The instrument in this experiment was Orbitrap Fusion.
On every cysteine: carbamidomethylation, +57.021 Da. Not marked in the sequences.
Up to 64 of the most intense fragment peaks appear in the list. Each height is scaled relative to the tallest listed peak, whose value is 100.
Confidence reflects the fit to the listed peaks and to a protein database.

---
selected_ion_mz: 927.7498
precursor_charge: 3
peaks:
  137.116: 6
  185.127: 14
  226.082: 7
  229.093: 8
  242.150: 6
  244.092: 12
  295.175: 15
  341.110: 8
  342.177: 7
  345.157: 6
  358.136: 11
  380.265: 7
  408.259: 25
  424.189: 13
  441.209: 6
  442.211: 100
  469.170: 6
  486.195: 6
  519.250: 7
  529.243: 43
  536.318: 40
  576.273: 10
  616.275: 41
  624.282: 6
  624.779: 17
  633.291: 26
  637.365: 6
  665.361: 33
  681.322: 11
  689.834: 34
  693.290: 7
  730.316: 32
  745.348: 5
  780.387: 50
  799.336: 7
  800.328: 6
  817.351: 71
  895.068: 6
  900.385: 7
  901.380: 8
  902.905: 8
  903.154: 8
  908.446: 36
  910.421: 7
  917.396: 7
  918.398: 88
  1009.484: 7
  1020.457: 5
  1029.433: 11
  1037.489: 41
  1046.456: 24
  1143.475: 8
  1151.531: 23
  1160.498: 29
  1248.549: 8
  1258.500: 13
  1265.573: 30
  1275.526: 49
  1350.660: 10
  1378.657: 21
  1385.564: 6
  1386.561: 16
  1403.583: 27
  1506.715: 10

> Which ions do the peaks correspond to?
y1 +R(+10.01) 185.127, y2 +C 345.157, y3 +P 442.211, y4 +S 529.243, y5 +S 616.275, y6 +N 730.316, y7 +S 817.351, y8 +T 918.398, y9 +Q 1046.456, y10 +N 1160.498, y11 +D 1275.526, y12 +Q 1403.583, b2 +R(+10.01)Q 295.175, b3 +L 408.259, b4 +Q 536.318, b5 +E 665.361, b6 +D 780.387, b7 +Q 908.446, b8 +E 1037.489, b8^2 519.250, b9 +N 1151.531, b9^2 576.273, b10 +N 1265.573, b10^2 633.291, b11 +L 1378.657, b11^2 689.834, b12 +Q 1506.715, y7-H2O 799.336, y7-NH3 800.328, y8-H2O 900.385, y9-NH3 1029.433, y10-NH3 1143.475, y11-NH3 1258.500, y12-H2O 1385.564, y12-NH3 1386.561, y12-H2O^2 693.290, b8-NH3 1020.457, b10-NH3 1248.549, b10-H2O^2 624.282, b10-NH3^2 624.779, b11-NH3^2 681.322, b12-NH3^2 745.348, a3 380.265, a5 637.365, a8 1009.484, a11 1350.660, NN internal 229.093, QL internal 242.150, DQ internal 244.092, NNL internal 342.177, ENN internal 358.136, QENN internal 486.195, y8-H2O isotope 901.380

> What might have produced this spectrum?
R(+10.01)QLQEDQENNLQDNQTSNSSPCR(+10.01)
Confidence: very high

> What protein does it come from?
PHD finger protein 3 (PHF3, Q92576), residues 1595 to 1617.

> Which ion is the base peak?
m/z 442.211 is due to y3, that is, the last 3 residues (PCR), charge 1+.

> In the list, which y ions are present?
y1, y2, y3, y4, y5, y6, y7, y8, y9, y10, y11 and y12.

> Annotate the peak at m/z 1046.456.
Assignment for m/z 1046.456: y9, i.e. the last 9 residues (QTSNSSPCR), charge 1+.